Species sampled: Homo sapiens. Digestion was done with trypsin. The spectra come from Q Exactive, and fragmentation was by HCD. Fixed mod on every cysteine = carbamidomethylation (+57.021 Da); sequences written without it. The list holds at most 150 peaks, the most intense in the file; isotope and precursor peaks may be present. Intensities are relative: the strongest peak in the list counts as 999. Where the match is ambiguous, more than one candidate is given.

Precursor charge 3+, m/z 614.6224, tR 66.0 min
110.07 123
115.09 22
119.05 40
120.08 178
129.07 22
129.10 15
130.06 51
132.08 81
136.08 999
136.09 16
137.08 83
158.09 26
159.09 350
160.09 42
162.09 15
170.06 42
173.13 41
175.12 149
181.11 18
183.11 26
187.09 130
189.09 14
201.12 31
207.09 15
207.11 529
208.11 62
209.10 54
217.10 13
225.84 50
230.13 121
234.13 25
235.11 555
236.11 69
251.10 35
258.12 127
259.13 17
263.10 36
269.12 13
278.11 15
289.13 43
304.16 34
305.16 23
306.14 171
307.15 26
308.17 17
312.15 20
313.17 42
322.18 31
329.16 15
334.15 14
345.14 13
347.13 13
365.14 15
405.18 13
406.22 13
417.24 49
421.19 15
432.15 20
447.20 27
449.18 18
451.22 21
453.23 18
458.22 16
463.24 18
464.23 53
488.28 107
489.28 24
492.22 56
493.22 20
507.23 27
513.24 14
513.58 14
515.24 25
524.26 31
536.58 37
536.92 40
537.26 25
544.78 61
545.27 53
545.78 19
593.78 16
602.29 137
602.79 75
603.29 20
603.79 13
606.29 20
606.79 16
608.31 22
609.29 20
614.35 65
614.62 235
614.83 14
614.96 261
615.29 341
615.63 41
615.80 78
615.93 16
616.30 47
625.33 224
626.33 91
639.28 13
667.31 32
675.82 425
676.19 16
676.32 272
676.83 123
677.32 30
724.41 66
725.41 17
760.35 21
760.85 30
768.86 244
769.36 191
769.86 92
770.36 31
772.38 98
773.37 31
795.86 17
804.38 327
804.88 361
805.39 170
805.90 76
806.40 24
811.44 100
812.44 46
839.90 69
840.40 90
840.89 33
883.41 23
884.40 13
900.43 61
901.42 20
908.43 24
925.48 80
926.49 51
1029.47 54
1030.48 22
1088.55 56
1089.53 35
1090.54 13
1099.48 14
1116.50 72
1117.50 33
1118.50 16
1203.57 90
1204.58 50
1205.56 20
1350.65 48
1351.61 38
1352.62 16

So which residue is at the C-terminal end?
Residue: arginine (R).

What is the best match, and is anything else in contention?
YAAWFDYNSVHAIER
ID confidence: 99%

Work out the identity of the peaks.
y1+ at 175.12, y2+ at 304.16, y3+ at 417.24, y4+ at 488.28, y5+ at 625.33, y5++ at 313.17, y6+ at 724.41, y7+ at 811.44, y7++ at 406.22, y8+ at 925.48, y8++ at 463.24, y9+ at 1088.55, y9++ at 544.78, y10+ at 1203.57, y10++ at 602.29, y11+ at 1350.65, y11++ at 675.82, y12++ at 768.86, y13++ at 804.38, y13+++ at 536.58, y14++ at 839.90, b2+ at 235.11, b3+ at 306.14, b4+ at 492.22, b5+ at 639.28, y1-NH3+ at 158.09, y5-NH3+ at 608.31, y10-NH3++ at 593.78, y11-NH3++ at 667.31, y12-NH3++ at 760.35, y13-NH3++ at 795.86, b2-H2O+ at 217.10, b13-H2O++ at 760.85, a2+ at 207.11, a4+ at 464.23, prec+++ at 614.62, internal HA-CO at 181.11, internal HA at 209.10, internal AW-CO at 230.13, internal AW at 258.12, internal FD at 263.10, internal YN at 278.11, internal VHA at 308.17, internal HAI at 322.18, internal AAW at 329.16, internal WF at 334.15, internal YNS-H2O at 347.13, internal YNS at 365.14, internal WFD at 449.18, immonium H at 110.07, immonium F at 120.08, immonium Y at 136.08, immonium W at 159.09, immonium Y isotope at 137.08, immonium W isotope at 160.09, a2+ isotope at 208.11, b2+ isotope at 236.11, internal AW isotope at 259.13, b3+ isotope at 307.15, y4+ isotope at 489.28, y13+++ isotope at 536.92, y13+++ 2nd isotope at 537.26, y9++ isotope at 545.27, y9++ 2nd isotope at 545.78, y10++ isotope at 602.79, y10++ 2nd isotope at 603.29, y10++ 3rd isotope at 603.79, prec+++ isotope at 614.96, prec+++ 2nd isotope at 615.29, prec+++ 3rd isotope at 615.63, y5+ isotope at 626.33, y11++ isotope at 676.32, y11++ 2nd isotope at 676.83, y6+ isotope at 725.41, y12++ isotope at 769.36, y12++ 2nd isotope at 769.86, y13++ isotope at 804.88, y13++ 2nd isotope at 805.39, y7+ isotope at 812.44, y14++ isotope at 840.40, y14++ 2nd isotope at 840.89, y8+ isotope at 926.49, y10+ isotope at 1204.58